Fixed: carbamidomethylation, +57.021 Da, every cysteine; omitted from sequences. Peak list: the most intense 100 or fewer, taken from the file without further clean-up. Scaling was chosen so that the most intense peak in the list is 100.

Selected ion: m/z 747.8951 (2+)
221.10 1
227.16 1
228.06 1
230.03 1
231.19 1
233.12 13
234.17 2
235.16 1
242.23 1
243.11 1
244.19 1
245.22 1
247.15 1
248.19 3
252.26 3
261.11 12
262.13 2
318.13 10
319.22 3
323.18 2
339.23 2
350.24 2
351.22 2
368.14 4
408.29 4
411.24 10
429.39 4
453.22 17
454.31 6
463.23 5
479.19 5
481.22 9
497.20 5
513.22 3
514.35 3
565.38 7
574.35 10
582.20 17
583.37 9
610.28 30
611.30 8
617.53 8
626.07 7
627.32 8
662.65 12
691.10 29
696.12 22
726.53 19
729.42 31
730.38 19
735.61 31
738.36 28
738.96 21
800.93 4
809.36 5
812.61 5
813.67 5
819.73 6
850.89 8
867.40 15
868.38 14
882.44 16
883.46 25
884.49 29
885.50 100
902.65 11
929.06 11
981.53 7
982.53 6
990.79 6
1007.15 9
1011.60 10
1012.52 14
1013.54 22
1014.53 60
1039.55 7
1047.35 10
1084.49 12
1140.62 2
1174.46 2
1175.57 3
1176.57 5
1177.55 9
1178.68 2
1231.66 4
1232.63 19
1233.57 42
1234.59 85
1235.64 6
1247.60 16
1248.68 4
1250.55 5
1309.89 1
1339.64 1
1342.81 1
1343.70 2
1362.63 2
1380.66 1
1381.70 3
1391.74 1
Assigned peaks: y_2 +PK(+4) (248.19), y_3 +Y (411.24), y_4 +Y (574.35), y_7 +PTI (885.50), y_8 +E (1014.53), y_9 +Y (1177.55), y_10 +G (1234.59), y_11 +F (1381.70), b_2 +LF (261.11), b_3 +G (318.13), b_4 +Y (481.22), b_5 +E (610.28), b_9 (1084.49), b_10 +Y (1247.60), y_7-H2O (867.40), b_4-H2O (463.23), a_2 (233.12), a_4 (453.22), a_5 (582.20), parent-H2O^2 (738.96), b_5+i (611.30), y_9+i (1178.68), y_10+i (1235.64), b_10+i (1248.68)
Proposed peptide: LFGYEPTIYYPK(+4)
How sure: 99%
Theoretical neutral mass: 1493.7744 Da
Precursor mass error: +0.8 ppm
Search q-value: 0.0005
Protein match: NAD(P)H-hydrate epimerase (NAXE, Q8NCW5)
Organism: Homo sapiens
Order not fixed by the main ion series: P6-I8, P11-K12

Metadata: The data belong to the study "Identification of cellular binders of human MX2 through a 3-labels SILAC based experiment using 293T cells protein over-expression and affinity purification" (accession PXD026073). Species of origin: Homo sapiens. The study searches for cellular proteins that bind the interferon-induced antiviral protein MX2 in human 293T cells. Tagged MX2, MX1, the MX2 R11-13A mutant, GFP or GFP fused to the MX2 amino-terminal domain, or empty vector were over-expressed in cells labelled by 3-plex SILAC, affinity purified, pooled and compared by binding protein ratios. Proteins were cut into peptides with trypsin. Instrument used: LTQ Orbitrap Velos. Fragment m/z values are accurate only to about 0.5.